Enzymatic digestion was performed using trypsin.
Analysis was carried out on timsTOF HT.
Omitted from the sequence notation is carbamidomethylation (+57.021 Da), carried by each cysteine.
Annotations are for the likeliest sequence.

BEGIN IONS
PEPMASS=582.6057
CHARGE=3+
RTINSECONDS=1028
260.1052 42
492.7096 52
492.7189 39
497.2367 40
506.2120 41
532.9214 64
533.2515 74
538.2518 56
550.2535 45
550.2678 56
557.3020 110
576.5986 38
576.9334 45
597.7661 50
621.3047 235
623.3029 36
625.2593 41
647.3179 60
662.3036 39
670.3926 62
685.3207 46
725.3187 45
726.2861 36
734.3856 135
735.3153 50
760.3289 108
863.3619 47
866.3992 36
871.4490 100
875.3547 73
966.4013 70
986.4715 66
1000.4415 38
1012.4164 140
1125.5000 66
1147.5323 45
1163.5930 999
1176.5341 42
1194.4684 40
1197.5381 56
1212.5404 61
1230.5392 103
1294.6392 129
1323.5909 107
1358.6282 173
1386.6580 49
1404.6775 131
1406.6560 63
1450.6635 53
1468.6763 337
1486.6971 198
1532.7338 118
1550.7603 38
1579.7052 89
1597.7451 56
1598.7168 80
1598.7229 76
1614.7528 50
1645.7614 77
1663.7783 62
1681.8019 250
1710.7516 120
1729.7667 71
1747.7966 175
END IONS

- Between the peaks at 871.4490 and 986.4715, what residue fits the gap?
  The spacing of 115.0225 matches aspartate (D), whose residue mass is 115.0269.

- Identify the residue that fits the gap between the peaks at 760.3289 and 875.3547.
  With a residue mass of 115.0269, aspartate (D) matches the gap of 115.0258.

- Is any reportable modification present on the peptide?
  Yes. What should be reported: oxidation on M12.

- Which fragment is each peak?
  550.2678 = y4, 621.3047 = y5, 734.3856 = y6, 871.4490 = y7, 986.4715 = y8, 1230.5392 = y10, 1358.6282 = y11, 1486.6971 = y12, 1614.7528 = y13, 260.1052 = b2, 760.3289 = b6, 875.3547 = b7, 1012.4164 = b8, 1125.5000 = b9, 557.3020 = y5-CH4SO, 670.3926 = y6-CH4SO, 1212.5404 = y10-H2O, 1294.6392 = y11-CH4SO, 1468.6763 = y12-H2O, 1550.7603 = y13-CH4SO, 576.5986 = prec-H2O^3+, 576.9334 = prec-NH3^3+

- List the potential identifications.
  MQQKEDDHLAQM[Oxidation]QK
Posterior probability: 99%